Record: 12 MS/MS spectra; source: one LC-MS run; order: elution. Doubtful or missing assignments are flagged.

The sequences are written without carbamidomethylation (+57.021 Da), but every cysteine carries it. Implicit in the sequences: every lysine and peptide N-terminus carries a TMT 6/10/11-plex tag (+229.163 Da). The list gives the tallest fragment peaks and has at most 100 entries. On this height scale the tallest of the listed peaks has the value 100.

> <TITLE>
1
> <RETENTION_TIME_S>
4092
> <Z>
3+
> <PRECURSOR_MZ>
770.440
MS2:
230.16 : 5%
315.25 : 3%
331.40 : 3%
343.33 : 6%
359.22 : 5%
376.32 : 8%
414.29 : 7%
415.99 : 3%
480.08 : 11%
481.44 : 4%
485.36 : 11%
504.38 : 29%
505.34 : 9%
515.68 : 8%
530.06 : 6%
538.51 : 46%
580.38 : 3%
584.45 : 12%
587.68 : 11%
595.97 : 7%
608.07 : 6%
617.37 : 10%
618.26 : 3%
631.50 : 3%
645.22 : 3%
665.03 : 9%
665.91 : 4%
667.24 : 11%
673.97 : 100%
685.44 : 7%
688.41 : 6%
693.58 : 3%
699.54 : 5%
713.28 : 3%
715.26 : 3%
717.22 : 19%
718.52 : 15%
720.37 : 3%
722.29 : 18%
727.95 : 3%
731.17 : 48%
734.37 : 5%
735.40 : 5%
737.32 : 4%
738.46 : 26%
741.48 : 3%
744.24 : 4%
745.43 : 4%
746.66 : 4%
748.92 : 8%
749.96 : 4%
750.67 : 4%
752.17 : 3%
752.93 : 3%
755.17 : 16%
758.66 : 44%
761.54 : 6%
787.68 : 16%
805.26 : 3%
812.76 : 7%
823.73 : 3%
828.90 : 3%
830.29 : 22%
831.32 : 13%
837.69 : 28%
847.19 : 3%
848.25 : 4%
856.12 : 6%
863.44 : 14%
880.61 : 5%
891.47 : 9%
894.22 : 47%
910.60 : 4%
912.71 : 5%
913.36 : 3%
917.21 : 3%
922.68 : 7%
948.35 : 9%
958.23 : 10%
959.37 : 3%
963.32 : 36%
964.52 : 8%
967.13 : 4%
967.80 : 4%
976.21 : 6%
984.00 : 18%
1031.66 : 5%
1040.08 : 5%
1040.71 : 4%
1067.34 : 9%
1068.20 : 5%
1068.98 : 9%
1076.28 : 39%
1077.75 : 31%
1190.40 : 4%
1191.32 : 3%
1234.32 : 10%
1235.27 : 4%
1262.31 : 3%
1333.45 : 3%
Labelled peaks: a1+ (315.25) | b1+ (343.33) | y1+ (376.32) | b2+ (414.29) | b3+ (485.36) | y5++ (538.51) | b4+ (584.45) | y8-H2O++ (665.03) | y8++ (673.97) | b5+ (685.44) | y11++ (863.44) | b13++ (910.60) | y13++ (948.35) | b7+ (963.32) | y14++ (984.00)
Top candidate: LAAVTYN(deam)GVDNNKNK
Chance of being right: 98%
Modifications: deamidation on N7
Calculated monoisotopic mass: 2308.2995 Da
Matched intensity: 27%
Bond coverage: 9 of 14

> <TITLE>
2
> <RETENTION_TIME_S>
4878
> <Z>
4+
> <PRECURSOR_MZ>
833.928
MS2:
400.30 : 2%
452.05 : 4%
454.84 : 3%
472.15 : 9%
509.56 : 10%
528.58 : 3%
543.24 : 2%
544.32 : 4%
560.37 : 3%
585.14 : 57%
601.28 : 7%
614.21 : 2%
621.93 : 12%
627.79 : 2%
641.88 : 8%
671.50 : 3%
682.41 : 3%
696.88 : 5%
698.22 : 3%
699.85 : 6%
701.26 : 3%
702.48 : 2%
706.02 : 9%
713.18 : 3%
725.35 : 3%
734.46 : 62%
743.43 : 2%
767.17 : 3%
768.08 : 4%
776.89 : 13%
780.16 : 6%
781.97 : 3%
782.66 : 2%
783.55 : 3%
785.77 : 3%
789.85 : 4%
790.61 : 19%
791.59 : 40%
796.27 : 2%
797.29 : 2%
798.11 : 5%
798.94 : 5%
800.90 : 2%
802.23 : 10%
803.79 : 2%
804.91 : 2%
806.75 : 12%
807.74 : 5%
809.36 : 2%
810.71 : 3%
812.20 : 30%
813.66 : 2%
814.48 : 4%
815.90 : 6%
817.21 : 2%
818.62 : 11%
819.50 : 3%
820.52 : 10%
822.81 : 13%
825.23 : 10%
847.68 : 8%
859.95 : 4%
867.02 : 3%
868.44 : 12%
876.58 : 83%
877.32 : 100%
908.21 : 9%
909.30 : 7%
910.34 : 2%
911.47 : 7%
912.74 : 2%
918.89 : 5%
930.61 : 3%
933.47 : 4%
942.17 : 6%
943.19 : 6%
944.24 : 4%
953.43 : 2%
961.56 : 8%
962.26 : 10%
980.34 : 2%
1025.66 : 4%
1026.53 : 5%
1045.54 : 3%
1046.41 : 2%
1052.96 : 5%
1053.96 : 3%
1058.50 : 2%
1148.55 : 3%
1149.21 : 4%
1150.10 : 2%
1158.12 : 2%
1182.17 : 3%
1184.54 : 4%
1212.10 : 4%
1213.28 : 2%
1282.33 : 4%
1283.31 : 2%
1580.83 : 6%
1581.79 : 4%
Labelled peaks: b3+ (544.32) | y16+++ (585.14) | b4+ (601.28) | b5+ (698.22) | b12++ (706.02) | b13++ (734.46) | y15++ (820.52) | y23+++ (822.81) | b15++ (847.68) | b7+ (868.44) | y16++ (877.32) | y17++ (933.47) | y18++ (962.26) | b14+ (1580.83) | b14+ isotope (1581.79)
Top candidate: GEQGPP(ox)GPP(ox)GFQGLP(ox)GPSGPAGEVGKP(ox)GER
Chance of being right: 45%
Other candidates: GEQGPP(ox)GPP(ox)GFQGLP(ox)GPSGP(ox)AGEVGKPGER 25%; anything else 30%

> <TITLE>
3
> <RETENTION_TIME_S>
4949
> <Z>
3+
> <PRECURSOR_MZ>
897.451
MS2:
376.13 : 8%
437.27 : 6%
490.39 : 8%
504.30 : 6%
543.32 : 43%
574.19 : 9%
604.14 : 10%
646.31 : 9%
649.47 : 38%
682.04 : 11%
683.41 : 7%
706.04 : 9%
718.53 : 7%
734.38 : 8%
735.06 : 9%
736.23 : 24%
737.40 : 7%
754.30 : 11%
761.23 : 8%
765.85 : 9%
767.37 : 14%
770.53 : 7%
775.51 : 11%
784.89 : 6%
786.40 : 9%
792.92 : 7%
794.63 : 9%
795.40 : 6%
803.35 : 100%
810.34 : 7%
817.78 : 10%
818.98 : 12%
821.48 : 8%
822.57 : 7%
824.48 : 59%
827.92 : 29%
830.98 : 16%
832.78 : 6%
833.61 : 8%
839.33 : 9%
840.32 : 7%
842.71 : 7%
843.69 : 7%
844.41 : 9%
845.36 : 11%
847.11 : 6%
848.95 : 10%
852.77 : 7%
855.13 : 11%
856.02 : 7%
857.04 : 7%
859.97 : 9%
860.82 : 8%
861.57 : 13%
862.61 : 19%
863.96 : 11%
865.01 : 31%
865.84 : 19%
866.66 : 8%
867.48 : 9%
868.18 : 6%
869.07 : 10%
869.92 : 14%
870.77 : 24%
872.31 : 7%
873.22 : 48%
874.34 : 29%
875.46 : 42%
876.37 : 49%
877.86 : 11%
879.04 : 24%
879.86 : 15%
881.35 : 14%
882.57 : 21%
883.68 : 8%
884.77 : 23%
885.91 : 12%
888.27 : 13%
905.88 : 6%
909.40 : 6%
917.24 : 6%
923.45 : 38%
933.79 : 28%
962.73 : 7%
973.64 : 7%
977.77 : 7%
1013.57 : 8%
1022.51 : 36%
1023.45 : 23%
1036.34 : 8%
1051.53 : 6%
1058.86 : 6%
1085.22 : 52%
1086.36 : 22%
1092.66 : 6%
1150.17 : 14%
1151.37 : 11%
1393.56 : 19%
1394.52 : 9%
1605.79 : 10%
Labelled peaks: y1+ (376.13) | b5++ (437.27) | b7++ (543.32) | y3+ (604.14) | b9++ (649.47) | b10++ (706.04) | b4+ (736.23) | b4+ isotope (737.40) | y4+ (767.37) | y12++ (803.35) | y5+ (824.48) | b12++ (827.92) | a5+ (845.36) | b5+ (873.22) | b5+ isotope (874.34) | b13-H2O++ (875.46) | b13++ (884.77) | y14++ (909.40) | y6+ (923.45) | b14++ (933.79) | y15++ (977.77) | y7+ (1036.34) | b7+ (1085.22) | b7+ isotope (1086.36) | y10+ (1393.56) | y10+ isotope (1394.52) | y12+ (1605.79)
Top candidate: YLTEHPDPN(deam)NENIVGYNNK
Chance of being right: 80%
Other candidates: YLTEHPDPNNEN(deam)IVGYNNK 10%; YLTEHPDPNN(deam)ENIVGYNNK 5%

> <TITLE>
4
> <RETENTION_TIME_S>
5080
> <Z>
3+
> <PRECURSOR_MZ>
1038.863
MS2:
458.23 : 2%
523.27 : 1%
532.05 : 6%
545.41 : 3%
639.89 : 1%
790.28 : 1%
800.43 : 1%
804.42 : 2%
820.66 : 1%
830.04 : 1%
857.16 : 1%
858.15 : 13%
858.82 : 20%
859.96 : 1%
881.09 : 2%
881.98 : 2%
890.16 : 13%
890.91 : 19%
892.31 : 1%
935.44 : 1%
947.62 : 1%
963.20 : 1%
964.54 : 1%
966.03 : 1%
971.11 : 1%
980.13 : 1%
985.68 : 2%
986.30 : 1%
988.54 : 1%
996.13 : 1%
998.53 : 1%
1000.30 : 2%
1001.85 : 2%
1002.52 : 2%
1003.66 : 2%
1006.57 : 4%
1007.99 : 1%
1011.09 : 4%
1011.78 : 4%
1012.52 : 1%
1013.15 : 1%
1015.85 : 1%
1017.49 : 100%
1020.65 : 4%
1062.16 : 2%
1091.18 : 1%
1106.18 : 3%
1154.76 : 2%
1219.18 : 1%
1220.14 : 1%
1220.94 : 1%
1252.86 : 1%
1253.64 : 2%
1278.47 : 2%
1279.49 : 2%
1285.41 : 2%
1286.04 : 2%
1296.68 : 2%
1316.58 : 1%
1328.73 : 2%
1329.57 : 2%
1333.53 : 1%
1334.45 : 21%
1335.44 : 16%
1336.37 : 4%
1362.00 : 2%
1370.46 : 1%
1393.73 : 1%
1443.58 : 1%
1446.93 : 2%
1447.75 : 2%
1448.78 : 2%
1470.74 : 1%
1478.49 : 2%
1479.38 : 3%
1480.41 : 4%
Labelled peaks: b2+ (458.23) | y5++ (532.05) | b3+ (545.41) | y11++ (890.91) | y13++ (1011.78) | b16-H2O++ (1017.49) | b19++ or b10+ (1334.45)
Top candidate: VESPGTYQQDPWAM(ox)TDEEKAK at M+1
Chance of being right: 85%
Other candidates: anything else 15%
Modifications: oxidation on M14
Calculated monoisotopic mass: 3112.5632 Da
Matched intensity: 47%
Bond coverage: 5 of 20

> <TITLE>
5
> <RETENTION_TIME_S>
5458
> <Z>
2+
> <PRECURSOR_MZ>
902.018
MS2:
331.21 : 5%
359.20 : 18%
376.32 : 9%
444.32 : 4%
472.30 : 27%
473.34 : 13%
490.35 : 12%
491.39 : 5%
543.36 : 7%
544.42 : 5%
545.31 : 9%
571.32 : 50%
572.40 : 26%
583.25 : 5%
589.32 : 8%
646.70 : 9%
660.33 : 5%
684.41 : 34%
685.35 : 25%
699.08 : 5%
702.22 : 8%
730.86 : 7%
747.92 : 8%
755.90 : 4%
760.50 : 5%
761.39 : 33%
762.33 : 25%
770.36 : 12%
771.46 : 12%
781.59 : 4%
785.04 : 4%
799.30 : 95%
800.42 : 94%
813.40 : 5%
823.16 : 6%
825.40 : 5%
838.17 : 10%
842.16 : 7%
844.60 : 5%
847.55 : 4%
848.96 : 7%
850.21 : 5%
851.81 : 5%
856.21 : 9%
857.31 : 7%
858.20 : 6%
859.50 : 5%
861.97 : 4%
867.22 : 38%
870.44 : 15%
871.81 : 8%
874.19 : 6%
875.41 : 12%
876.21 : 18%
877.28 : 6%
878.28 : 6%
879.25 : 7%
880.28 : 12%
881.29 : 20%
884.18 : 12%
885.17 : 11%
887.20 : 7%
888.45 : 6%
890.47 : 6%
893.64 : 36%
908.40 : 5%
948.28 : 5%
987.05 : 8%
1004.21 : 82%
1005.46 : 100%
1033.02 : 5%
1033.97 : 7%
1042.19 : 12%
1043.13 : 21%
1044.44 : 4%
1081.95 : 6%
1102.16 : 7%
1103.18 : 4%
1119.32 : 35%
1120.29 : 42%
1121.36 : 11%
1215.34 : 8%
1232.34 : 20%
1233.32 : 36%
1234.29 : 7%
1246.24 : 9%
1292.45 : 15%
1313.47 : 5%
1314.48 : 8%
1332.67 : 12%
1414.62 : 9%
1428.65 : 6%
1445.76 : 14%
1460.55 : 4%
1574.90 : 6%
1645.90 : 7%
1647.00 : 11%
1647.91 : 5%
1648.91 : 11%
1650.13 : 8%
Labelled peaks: a1+ (331.21) | b1+ or y1-NH3+ (359.20) | y1+ (376.32) | a2+ (444.32) | b2+ (472.30) | y2+ (490.35) | y2+ isotope (491.39) | a3+ (543.36) | b3+ (571.32) | y3+ (589.32) | y4+ (660.33) | b4+ (684.41) | y5+ (761.39) | a5+ (771.46) | b5+ (799.30) | b6+ (856.21) | y6-NH3+ (859.50) | y6+ (876.21) | y6+ isotope (877.28) | y8+ (1004.21) | b8+ (1042.19) | y9+ (1119.32) | y10+ (1232.34)
Top candidate: ELVLN(deam)GADTAVNK
Chance of being right: 98%
Modifications: deamidation on N5
Calculated monoisotopic mass: 1802.0191 Da
Matched intensity: 35%
Bond coverage: 11 of 12

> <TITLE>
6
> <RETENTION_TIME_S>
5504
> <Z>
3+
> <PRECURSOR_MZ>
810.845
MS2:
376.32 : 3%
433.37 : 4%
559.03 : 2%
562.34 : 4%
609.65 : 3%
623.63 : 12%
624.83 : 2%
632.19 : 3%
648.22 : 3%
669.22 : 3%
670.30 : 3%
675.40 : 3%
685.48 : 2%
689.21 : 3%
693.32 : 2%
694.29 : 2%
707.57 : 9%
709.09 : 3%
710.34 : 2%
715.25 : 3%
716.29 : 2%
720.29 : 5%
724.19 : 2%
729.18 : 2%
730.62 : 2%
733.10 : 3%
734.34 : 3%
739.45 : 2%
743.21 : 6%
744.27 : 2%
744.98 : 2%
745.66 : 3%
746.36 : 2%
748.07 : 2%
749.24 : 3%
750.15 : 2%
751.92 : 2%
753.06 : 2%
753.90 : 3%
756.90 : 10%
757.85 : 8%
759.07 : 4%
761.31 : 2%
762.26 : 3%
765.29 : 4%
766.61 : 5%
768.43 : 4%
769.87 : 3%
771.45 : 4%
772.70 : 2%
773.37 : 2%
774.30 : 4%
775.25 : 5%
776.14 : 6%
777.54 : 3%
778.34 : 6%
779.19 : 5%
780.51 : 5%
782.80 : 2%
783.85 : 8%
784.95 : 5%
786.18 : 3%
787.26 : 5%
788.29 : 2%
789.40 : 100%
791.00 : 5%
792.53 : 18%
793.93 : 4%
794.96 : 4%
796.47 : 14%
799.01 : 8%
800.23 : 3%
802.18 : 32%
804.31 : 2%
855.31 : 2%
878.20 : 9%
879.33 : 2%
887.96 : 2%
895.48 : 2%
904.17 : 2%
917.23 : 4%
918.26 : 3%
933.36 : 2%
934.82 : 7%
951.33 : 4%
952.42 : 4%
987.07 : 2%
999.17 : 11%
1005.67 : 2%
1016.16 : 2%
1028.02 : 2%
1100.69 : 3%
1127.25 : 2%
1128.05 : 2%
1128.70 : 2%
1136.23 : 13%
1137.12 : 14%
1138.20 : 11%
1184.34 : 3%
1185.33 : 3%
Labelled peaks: y1+ (376.32) | y2+ (433.37) | y3+ (562.34) | b5++ or b11+++ (623.63) | y4+ (675.40) | b7++ (707.57) | b8++ (756.90) | b10++ (878.20) | b12++ (999.17)
Top candidate: ATKKEPAVLELEGK at M+1
Chance of being right: 90%
Modifications: only the fixed ones
Calculated monoisotopic mass: 2428.5076 Da
Matched intensity: 12%
Bond coverage: 6 of 13

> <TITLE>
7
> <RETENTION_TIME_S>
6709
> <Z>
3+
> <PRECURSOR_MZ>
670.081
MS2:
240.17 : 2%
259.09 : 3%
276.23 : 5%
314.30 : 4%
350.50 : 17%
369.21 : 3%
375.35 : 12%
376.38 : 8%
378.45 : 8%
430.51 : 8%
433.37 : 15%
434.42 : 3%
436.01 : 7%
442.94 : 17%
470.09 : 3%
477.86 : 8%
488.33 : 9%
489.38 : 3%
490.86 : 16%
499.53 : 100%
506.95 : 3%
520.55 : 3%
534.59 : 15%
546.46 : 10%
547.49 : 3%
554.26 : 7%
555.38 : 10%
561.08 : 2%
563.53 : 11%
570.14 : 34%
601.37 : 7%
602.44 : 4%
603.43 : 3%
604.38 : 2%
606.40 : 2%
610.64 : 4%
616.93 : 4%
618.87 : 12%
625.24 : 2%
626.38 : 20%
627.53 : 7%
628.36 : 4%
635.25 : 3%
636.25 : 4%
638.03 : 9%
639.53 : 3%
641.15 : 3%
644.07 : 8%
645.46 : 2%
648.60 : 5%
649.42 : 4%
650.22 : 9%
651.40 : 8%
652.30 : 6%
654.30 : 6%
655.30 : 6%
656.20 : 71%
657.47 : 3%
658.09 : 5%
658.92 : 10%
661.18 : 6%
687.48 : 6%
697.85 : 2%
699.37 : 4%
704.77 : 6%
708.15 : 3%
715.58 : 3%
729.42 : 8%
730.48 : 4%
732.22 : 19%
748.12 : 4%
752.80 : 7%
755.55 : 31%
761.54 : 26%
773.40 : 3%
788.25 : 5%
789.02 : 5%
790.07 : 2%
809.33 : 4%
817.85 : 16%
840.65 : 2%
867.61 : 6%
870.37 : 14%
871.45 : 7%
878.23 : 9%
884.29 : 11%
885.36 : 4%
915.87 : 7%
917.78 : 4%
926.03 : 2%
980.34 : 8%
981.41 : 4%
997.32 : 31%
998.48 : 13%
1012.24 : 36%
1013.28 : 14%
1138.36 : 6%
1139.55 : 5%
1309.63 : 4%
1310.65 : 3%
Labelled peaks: b4++ (350.50) | y2+ (433.37) | y2+ isotope (434.42) | b7++ (477.86) | b8++ (534.59) | y3+ (546.46) | y3+ isotope (547.49) | b9++ (570.14) | b11-H2O++ (658.92) | b4+ (699.37) | b12++ (732.22) | y5-H2O+ (755.55) | y13++ (761.54)
Top candidate: RTPN(deam)GVVLAPVQLGK
Chance of being right: 90%
Modifications: deamidation on N4
Calculated monoisotopic mass: 2007.2246 Da
Matched intensity: 21%
Bond coverage: 7 of 14

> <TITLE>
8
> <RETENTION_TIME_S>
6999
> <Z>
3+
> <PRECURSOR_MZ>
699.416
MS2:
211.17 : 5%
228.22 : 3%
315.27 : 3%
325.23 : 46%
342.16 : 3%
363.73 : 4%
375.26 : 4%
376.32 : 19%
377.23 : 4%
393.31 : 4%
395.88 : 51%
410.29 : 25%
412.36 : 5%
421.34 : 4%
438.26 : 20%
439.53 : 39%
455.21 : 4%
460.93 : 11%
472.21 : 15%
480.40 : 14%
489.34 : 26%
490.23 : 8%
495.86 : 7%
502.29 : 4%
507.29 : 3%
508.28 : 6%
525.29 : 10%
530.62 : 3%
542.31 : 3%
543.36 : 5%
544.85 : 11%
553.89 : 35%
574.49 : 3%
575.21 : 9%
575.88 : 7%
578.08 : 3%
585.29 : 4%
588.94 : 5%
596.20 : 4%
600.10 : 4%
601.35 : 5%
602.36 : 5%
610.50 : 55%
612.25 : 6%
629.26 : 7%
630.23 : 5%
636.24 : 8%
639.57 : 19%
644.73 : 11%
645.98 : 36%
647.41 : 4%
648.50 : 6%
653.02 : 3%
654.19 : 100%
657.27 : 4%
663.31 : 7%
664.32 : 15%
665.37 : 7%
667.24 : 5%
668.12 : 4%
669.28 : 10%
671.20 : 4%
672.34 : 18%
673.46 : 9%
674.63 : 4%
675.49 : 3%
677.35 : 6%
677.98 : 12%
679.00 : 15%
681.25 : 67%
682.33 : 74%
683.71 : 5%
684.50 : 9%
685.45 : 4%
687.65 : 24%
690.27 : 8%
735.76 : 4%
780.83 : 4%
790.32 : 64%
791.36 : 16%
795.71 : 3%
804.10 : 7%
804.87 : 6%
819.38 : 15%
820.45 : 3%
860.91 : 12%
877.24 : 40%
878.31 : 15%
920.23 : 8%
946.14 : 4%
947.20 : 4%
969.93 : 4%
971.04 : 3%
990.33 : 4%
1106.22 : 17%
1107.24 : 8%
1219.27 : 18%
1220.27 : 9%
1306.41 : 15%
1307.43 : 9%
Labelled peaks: none
Top candidate: unidentified

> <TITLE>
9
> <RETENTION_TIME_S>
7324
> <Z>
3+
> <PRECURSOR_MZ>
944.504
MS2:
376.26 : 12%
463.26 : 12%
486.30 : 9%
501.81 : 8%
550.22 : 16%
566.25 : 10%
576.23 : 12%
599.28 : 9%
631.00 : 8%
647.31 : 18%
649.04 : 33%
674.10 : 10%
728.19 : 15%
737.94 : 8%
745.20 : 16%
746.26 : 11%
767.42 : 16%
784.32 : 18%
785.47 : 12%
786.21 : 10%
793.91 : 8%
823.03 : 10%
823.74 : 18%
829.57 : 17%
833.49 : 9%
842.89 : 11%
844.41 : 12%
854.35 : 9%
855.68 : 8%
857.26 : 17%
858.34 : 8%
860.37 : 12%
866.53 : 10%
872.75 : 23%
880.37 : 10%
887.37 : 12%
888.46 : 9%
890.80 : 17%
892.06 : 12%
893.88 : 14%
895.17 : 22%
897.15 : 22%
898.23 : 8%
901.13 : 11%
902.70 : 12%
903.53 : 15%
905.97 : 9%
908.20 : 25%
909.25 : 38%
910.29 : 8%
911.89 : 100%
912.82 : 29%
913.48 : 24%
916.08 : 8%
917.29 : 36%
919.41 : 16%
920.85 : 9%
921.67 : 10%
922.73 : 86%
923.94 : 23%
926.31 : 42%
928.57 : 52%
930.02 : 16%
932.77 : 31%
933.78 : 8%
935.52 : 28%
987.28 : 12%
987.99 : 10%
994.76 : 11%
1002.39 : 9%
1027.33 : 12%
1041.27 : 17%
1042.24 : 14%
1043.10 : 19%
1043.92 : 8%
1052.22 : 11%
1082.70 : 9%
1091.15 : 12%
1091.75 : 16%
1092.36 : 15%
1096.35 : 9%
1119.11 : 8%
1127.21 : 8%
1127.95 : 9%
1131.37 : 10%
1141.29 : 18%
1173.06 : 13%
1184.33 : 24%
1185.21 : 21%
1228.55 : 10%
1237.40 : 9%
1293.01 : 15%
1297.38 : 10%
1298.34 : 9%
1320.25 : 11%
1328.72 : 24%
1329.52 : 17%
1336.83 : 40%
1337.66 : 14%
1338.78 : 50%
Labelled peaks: b2+ (486.30) | b3+ (599.28) | y13-H2O++ (793.91) | b6+ (928.57) | y18++ (1052.22) | y20++ (1173.06) | y21++ (1237.40) | b21++ (1328.72)
Top candidate: QQLEEALNASQEEEGSLAAAKR at M+1
Chance of being right: 98%
Modifications: only the fixed ones
Calculated monoisotopic mass: 2829.4874 Da
Matched intensity: 8%
Bond coverage: 6 of 21

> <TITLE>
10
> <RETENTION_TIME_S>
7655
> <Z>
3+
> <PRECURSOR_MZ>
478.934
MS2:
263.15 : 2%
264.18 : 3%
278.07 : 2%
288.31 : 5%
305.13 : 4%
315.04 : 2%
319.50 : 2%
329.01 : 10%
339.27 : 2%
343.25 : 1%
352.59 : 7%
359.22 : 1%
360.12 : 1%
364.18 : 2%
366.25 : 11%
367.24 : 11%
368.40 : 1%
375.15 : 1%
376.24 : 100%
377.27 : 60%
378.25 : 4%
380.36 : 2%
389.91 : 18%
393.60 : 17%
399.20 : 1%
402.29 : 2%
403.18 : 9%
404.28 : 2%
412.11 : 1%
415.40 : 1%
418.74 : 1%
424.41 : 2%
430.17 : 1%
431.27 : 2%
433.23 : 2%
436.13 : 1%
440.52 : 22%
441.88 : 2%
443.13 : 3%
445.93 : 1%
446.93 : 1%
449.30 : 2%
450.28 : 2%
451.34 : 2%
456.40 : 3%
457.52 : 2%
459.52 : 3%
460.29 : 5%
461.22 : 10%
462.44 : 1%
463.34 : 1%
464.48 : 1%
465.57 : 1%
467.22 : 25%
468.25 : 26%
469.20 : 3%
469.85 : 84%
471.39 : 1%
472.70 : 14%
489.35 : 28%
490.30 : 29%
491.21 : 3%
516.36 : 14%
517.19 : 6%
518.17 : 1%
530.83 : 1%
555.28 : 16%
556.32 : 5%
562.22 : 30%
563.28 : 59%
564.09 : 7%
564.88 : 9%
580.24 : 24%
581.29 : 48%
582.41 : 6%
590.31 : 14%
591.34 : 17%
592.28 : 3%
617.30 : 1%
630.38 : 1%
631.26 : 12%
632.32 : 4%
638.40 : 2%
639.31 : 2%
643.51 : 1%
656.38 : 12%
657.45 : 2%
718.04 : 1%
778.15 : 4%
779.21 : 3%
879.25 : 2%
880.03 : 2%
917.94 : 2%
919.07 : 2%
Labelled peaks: y2+ (288.31) | y6++ (389.91) | b5++ (402.29) | y3+ (403.18) | y3+ isotope (404.28) | y7++ (440.52) | b2+ (456.40) | p-H2O+++ (472.70) | y4+ or b7++ (516.36) | b3+ (555.28) | b3+ isotope (556.32) | b8-H2O++ (564.88) | y5+ (631.26) | y5+ isotope (632.32) | b4-H2O+ (638.40) | b4+ (656.38) | b4+ isotope (657.45)
Top candidate: EPVTFDLDIR at M+1
Chance of being right: 90%
Modifications: only the fixed ones
Calculated monoisotopic mass: 1432.7765 Da
Matched intensity: 17%
Bond coverage: 6 of 9

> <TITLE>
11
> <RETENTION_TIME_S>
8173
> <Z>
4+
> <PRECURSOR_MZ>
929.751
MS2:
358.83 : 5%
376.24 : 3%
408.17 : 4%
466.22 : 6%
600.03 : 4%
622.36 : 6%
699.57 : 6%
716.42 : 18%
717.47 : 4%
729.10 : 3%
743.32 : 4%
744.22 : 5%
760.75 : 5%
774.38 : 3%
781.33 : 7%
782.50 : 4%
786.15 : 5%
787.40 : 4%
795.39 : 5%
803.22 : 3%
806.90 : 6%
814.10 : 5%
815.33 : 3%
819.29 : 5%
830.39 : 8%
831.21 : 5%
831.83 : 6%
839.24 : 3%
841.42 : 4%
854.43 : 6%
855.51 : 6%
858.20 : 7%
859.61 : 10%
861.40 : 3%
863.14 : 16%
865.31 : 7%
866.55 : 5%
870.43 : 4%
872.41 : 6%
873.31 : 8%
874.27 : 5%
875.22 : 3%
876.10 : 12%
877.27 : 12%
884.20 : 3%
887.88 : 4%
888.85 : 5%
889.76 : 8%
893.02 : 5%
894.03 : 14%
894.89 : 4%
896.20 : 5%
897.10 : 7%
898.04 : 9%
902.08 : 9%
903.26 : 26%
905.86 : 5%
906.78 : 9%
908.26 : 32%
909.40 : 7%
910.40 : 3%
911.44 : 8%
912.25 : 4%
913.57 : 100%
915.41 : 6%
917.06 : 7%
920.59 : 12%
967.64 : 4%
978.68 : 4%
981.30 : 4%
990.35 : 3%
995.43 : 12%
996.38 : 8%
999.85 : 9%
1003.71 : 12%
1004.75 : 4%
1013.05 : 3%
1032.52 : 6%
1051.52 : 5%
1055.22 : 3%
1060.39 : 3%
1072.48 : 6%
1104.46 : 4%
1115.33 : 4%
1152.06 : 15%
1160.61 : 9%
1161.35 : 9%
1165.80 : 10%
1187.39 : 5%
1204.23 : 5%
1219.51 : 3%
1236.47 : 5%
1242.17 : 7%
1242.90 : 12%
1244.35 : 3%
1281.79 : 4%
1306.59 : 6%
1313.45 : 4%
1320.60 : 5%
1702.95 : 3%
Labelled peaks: y16++ (863.14) | y25+++ (876.10) | y17-H2O++ (911.44) | y17++ (920.59) | b19++ (995.43) | y19++ (999.85) | b9+ (1032.52)
Top candidate: RIPGAGPGPGPGPTFQSADLGPTLMTRP(ox)GQPALTR at M+2
Chance of being right: 75%
Other candidates: anything else 25%

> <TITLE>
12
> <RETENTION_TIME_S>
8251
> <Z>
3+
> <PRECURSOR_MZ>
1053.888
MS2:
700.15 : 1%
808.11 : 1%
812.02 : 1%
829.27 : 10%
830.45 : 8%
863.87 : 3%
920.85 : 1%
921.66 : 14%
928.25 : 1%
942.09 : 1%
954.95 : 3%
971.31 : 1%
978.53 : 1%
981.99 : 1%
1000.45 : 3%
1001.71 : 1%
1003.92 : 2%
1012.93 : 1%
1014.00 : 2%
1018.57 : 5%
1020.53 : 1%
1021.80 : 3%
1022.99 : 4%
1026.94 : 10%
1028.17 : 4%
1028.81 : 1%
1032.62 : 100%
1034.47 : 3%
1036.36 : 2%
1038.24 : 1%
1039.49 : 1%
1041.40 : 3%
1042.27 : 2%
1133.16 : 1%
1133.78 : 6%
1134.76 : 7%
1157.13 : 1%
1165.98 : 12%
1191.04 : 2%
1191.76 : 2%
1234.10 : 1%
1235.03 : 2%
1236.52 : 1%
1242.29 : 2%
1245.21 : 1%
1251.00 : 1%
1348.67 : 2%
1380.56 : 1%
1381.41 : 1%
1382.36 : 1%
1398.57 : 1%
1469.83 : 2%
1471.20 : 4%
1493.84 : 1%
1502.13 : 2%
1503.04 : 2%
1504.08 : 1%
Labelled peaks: y7+ (829.27) | y13++ (863.87) | y9+ (1041.40) | y9+ isotope (1042.27) | y18++ (1134.76) | b17++ (1165.98) | b19-H2O++ (1242.29)
Top candidate: AVM(ox)EQ(deam)SGAWVQLSQKPDGINLQER
Chance of being right: 40%
Other candidates: AVM(ox)EQSGAWVQ(deam)LSQKPDGINLQER 5%; anything else 55%

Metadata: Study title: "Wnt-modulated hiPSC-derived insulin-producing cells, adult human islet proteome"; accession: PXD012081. Organism: Homo sapiens. Sample details: run type: fraction series; material: hiPSC-derived pancreatic endocrine cells and adult pancreatic islets (mixed in TMT pool); extract: basic pH reversed-phase peptide fraction. Proteins were digested with trypsin. Measured on Orbitrap Fusion (CID). Expect fragment mass errors of up to 0.5 m/z.